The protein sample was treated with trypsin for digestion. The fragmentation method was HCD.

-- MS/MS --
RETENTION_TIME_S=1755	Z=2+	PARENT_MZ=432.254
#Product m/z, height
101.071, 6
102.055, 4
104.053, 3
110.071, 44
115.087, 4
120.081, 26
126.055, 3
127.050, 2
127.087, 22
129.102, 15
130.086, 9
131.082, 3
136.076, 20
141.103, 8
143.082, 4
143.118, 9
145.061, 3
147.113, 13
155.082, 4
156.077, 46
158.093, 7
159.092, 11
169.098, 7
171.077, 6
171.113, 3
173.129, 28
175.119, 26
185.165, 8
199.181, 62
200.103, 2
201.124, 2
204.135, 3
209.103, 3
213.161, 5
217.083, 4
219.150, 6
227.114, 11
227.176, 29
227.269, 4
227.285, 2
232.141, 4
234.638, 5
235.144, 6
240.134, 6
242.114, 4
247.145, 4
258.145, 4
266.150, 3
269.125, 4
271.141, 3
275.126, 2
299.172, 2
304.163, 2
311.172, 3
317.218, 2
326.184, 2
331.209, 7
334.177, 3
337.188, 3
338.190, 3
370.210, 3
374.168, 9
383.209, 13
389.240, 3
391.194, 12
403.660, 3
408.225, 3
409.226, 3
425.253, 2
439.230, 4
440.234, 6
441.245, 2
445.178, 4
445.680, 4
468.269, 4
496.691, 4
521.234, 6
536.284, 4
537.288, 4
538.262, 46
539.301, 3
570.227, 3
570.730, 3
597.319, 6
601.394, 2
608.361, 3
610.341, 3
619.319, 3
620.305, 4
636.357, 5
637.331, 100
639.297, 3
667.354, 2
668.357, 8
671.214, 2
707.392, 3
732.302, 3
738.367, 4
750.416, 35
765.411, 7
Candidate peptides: {"ILVFSER": "99%"}
PTMs: none | Formula: C40H66N10O11 | Calculated monoisotopic mass: 862.4913 Da | Bonds covered: 6 of 6 | Neutral mass: 862.493 Da | Order not fixed by the main ion series: none
Fragment assignments: y_5 = 637.331; a_2 = 199.181; y_4 = 538.262; y_6 = 750.416; b_2 = 227.176; y_1 = 175.119; F immonium = 120.081; y_3 = 391.194; y_3-NH3 = 374.168; LV-CO internal = 185.165; y_1-NH3 = 158.093; y_4-NH3 = 521.234; VF-CO internal = 219.150; LV internal = 213.161; SE internal = 217.083; y_5-NH3 = 620.305; E immonium = 102.055; VF internal = 247.145; y_5-H2O = 619.319; VFS internal = 334.177; y_2 = 304.163